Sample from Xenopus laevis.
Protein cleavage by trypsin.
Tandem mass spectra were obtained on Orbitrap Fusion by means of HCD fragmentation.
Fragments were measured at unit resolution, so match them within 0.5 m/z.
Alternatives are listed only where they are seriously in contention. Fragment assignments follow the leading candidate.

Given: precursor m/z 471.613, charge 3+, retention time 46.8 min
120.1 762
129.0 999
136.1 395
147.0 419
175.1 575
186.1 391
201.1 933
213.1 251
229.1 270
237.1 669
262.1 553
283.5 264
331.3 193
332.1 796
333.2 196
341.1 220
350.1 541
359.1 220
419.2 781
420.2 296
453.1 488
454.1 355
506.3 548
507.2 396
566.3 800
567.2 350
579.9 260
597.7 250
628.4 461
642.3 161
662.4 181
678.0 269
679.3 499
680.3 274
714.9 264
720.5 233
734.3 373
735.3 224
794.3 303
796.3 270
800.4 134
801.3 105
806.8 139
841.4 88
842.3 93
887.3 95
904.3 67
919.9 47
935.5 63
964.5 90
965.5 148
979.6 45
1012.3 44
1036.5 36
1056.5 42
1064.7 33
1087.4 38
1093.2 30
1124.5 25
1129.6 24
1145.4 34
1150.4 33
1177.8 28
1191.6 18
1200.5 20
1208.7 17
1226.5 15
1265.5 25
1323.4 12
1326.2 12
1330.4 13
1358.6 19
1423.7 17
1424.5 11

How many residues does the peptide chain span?
It contains 13 residues.

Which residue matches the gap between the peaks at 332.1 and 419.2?
A gap of 87.1 fits serine (S), residue mass 87.0.

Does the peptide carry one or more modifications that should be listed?
None to report.

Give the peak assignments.
  147.0 y(1) +K
  332.1 y(3) +GK
  419.2 y(4) +S
  566.3 y(5) +F
  679.3 y(6) +I
  794.3 y(7) +D
  964.5 y(9) +GI
  237.1 b(2) +VH
  350.1 b(3) +L
  506.3 b(5) +VG
  734.3 b(7) +ID
  129.0 y(1)-H2O
  331.3 y(6)-H2O²⁺
  579.9 y(11)-H2O²⁺
  120.1 F immonium
  420.2 y(4) 13C
  567.2 y(5) 13C
  680.3 y(6) 13C
  735.3 b(7) 13C

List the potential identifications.
VHLVGIDIFSGKK 0.99

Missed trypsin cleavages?
No cut occurred after K12, so the count is 1.

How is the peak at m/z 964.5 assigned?
Identity of m/z 964.5: y(9) - the last 9 residues (GIDIFSGKK), charge 1+.